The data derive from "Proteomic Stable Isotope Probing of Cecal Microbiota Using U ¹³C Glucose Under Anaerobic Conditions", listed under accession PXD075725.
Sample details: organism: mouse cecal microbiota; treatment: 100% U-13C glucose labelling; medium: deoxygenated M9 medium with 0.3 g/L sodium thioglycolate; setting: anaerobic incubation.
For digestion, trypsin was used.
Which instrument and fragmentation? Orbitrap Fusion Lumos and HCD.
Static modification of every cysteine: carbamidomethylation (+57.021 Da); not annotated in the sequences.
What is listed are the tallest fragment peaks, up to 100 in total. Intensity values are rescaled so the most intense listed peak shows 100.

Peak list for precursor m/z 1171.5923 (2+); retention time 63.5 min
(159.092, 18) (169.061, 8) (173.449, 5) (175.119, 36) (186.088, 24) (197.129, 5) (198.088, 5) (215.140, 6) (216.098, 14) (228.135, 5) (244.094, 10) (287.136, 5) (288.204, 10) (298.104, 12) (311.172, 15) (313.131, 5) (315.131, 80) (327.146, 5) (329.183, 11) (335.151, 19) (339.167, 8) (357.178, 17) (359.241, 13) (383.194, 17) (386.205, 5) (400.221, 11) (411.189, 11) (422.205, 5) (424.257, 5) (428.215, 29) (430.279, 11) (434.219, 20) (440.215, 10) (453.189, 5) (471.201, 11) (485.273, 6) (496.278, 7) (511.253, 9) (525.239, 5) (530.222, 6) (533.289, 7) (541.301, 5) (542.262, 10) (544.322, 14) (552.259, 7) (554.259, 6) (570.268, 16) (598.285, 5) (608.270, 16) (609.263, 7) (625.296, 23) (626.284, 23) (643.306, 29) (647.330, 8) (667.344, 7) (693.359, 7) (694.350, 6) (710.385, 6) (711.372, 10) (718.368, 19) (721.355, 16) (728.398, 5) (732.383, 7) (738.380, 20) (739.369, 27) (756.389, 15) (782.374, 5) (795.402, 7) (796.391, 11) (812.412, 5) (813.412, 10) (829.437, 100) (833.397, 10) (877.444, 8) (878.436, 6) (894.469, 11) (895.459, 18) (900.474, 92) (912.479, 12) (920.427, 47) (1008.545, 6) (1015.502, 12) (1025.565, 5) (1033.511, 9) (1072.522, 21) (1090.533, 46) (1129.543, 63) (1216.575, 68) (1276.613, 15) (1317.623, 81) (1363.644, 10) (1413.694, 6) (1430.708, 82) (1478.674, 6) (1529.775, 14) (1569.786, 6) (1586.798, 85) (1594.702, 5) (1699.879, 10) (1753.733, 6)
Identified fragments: 175.119 y1; 288.204 y2; 359.241 y3; 430.279 y4; 544.322 y5; 732.383 y7; 829.437 y8; 900.474 y9; 1015.502 y10; 1072.522 y11; 1129.543 y12; 1216.575 y13; 1317.623 y14; 1430.708 y15; 1529.775 y16; 1586.798 y17; 1699.879 y18; 186.088 b2; 315.131 b3; 428.215 b4; 542.262 b5; 643.306 b6; 756.389 b7; 813.412 b8; 912.479 b9; 1025.565 b10; 812.412 y8-17; 1413.694 y15-17; 169.061 b2-17; 298.104 b3-17; 411.189 b4-17; 625.296 b6-18; 626.284 b6-17; 738.380 b7-18; 739.369 b7-17; 795.402 b8-18; 796.391 b8-17; 894.469 b9-18; 895.459 b9-17; 1008.545 b10-17; 287.136 a3; 400.221 a4; 728.398 a7; 197.129 internal-TI-18; 198.088 internal-NT-18; 215.140 internal-TI; 216.098 internal-NT; 228.135 internal-IN; 244.094 internal-NE; 311.172 internal-INT-18; 329.183 internal-INT; 339.167 internal-NEI-18; 357.178 internal-NEI; 386.205 internal-NTIG; 471.201 internal-PGMNA
Matches: {"ANEINTIGVLTSGGDAPGMNAAIR": "99%"}
PTMs: none
Theoretical neutral mass: 2341.1696 Da
Explained intensity: 73%
Backbone bonds with an ion: 21 of 23
Neutral mass: 2341.170 Da
Order not fixed by the main ion series: A1-N2, G18-M19
Further peaks fit a co-eluting peptide: GSWGTVCDDSWGISDANVVCR (2+, m/z 1171.00): 335.151 y2; 434.219 y3; 533.289 y4; 647.330 y5; 718.368 y6; 833.397 y7; 920.427 y8; 1033.511 y9; 1090.533 y10; 1276.613 y11; 1363.644 y12; 1478.674 y13; 1753.733 y15